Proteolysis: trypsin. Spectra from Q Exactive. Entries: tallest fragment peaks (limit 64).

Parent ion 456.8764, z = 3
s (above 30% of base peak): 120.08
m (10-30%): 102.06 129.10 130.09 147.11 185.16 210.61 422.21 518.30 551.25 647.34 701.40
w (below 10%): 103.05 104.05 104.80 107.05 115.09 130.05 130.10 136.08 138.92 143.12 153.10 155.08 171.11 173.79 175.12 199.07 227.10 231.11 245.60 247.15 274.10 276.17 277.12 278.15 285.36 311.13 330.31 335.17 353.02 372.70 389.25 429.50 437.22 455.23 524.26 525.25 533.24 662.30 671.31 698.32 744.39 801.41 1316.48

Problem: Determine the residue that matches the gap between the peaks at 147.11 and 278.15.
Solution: Gap: 131.04 | Match: methionine (M) | Residue mass: 131.04

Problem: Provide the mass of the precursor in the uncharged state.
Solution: 1367.607 Da [(m/z − 1.00728) × 3].

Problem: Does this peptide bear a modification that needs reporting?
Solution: No, none to report.

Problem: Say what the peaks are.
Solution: Imm-E 102.06; Imm-M 104.05; Imm-F 120.08; y1-H2O 129.10; y1-NH3 130.09; Imm-Y 136.08; y1 147.11; int ESG 274.10; int EF 277.12; y2 278.15; y3 335.17; y4 422.21; b3-H2O 437.22; b3 455.23; b4-H2O 524.26; y5-H2O 533.24; y5 551.25; b5 671.31; y6 698.32

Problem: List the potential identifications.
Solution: KYYSEFESGMK
Est. probability: 99%

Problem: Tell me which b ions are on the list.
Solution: b3 and b5.

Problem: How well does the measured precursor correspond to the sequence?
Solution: The calculated m/z comes out at 456.8762, for an error of +0.5 ppm.

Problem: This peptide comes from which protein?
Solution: Pyruvate carboxylase (pyc, Q9KWU4), residues 813 to 823.

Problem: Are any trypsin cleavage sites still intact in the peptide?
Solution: 1 in total, after K1.